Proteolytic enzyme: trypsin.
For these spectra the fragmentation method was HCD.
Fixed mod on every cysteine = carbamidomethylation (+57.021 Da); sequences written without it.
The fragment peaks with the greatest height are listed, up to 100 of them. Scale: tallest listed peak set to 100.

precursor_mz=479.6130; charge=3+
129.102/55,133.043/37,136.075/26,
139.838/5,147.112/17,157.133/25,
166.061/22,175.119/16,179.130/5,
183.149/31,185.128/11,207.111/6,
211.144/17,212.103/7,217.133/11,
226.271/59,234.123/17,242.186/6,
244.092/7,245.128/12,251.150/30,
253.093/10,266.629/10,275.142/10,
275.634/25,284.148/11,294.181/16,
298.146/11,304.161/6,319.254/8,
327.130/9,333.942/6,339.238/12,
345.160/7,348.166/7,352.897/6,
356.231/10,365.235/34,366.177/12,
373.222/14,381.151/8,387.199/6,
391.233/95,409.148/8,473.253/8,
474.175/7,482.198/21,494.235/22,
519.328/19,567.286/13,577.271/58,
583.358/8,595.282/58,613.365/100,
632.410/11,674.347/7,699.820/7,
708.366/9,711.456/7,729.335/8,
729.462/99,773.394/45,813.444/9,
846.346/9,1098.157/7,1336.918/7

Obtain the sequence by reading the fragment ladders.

Charge 3+ and m/z 479.6130 put the neutral mass of the precursor at 1435.817 Da.

Stepping through the y ions from the C-terminus, beginning from water plus a proton (19.018):
y1 147.112: +128.094 = K
y2 294.181: +147.069 = F
y3 391.233: +97.052 = P
y4 519.328: +128.095 = K
y5 632.410: +113.082 = L/I
y6 729.462: +97.052 = P
The gap from the last y ion to the whole peptide (MH+) is 707.36, which corresponds to a gap, not read here

The b ladder begins at 1.007 (a proton) and is read from the N-terminus:
b2 251.150: +250.143 = a mass that would fit H + L/I
b3 366.177: +115.027 = D
b4 494.235: +128.058 = Q
b5 595.282: +101.047 = T
b6 708.366: +113.084 = L/I

So far the sequence reads <gap 250.143>DQTLPLKPFK, with masses in place of the unread parts. L is written for L/I.

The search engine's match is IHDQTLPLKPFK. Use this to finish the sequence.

250.143: IH, 250.143 by calculation
The whole peptide comes to 1435.819 Da, against 1435.817 measured.

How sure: near certain
Assignments:
  147.112 y1
  294.181 y2
  391.233 y3
  519.328 y4
  632.410 y5
  729.462 y6
  365.235 y6++
  251.150 b2
  366.177 b3
  494.235 b4
  595.282 b5
  298.146 b5++
  708.366 b6
  129.102 y1-H2O
  373.222 y3-H2O
  348.166 b3-H2O
  577.271 b5-H2O
  567.286 a5
  339.238 internal PLK
  381.151 internal HDQ
  482.198 internal HDQT
  583.358 internal PLKPF